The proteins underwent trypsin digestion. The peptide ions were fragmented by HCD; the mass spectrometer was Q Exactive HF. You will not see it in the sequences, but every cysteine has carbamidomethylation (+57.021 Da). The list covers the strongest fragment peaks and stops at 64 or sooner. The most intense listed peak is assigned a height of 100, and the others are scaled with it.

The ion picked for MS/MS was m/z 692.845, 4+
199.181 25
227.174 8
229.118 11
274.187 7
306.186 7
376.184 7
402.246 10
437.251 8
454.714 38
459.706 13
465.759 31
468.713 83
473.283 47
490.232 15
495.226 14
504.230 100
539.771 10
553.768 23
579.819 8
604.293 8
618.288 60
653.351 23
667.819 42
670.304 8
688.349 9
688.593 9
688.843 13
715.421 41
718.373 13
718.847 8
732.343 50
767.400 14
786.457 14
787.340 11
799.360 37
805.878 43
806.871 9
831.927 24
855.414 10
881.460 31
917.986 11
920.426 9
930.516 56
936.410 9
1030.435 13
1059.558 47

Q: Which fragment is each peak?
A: 229.12 is int. VE | 274.19 is y2 | 402.25 is y3 | 437.25 is y8^2 | 459.71 is b8-H2O^2 | 465.76 is y9^2 | 468.71 is b8^2 | 473.28 is y4 | 495.23 is b9-H2O^2 | 504.23 is b9^2 | 553.77 is b10^2 | 579.82 is y11^2 | 618.29 is b11^2 | 653.35 is y12^2 | 667.82 is b12^2 | 688.35 is parent-H2O^4 | 688.59 is parent-NH3^4 | 688.84 is parent-NH3^4 M+1 | 715.42 is y6 | 732.34 is b13^2 | 767.40 is y14^2 | 786.46 is y7 | 799.36 is b7 | 805.88 is b14^2 | 831.93 is y15^2 | 855.41 is b15^2 | 881.46 is y16^2 | 930.52 is y9 | 936.41 is b8 | 1059.56 is y10

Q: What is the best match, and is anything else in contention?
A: EGERPTEHAVEVEFVEGSANKAQVR [99%]

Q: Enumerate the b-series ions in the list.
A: b7, b8, b9, b10, b11, b12, b13, b14 and b15.